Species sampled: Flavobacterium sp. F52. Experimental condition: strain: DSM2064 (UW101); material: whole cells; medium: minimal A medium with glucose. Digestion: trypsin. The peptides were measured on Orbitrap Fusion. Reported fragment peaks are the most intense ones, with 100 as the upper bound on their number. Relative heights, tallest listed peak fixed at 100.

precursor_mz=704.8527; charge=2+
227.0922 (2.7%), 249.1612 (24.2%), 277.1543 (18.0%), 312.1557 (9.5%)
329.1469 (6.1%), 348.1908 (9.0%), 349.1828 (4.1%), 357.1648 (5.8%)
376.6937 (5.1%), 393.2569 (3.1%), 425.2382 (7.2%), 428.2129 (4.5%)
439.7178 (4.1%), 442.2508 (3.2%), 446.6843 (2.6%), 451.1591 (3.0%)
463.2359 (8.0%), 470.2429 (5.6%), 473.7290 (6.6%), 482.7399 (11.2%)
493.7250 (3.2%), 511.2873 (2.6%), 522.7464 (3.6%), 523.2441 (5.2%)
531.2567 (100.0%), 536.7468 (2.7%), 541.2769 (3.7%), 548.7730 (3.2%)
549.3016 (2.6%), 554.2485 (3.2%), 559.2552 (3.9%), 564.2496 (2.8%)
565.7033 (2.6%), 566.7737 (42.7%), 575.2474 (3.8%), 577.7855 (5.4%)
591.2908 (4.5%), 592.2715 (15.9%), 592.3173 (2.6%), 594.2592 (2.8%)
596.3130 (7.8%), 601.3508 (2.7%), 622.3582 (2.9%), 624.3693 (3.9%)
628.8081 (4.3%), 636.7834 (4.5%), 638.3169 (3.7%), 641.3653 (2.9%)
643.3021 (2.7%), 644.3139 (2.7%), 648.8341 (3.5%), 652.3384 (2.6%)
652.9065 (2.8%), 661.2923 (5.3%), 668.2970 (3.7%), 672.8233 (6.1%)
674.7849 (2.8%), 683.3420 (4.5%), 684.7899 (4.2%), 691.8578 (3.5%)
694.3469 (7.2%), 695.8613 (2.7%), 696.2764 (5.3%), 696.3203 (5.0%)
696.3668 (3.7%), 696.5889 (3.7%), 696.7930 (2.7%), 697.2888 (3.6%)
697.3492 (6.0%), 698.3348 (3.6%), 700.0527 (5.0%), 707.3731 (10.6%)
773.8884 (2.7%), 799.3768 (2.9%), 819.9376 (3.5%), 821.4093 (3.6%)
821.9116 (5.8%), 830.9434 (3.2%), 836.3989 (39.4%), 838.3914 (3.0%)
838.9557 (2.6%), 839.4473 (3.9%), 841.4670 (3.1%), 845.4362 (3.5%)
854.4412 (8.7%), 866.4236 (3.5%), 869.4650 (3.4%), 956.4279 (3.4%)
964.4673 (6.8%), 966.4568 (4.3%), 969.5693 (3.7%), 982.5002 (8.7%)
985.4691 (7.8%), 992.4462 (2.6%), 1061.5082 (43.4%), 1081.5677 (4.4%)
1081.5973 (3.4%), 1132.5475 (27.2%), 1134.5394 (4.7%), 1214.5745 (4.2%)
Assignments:
- y4, 463.2359
- y5 +E, 592.2715
- y7 +MI, 836.3989
- y8 +Q, 964.4673
- y8^2, 482.7399
- y9 +P, 1061.5082
- y9^2, 531.2567
- y10 +A, 1132.5475
- y10^2, 566.7737
- b2 +YI, 277.1543
- b3 +A, 348.1908
- y5-17, 575.2474
- y8-18^2, 473.7290
- y9-17^2, 522.7464
- a2, 249.1612
- int(IENA), 428.2129
- int(PQMI), 470.2429
Candidate: YIAPQMIENAMK [99%]
Modified residues: none
Elemental formula: C62H101N15O18S2
Calculated mass: 1407.6890 Da
Precursor error: +1.3 ppm
Explained intensity: 52%
Cleavages seen: 6 of 11
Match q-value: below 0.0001
Precursor neutral mass: 1407.691 Da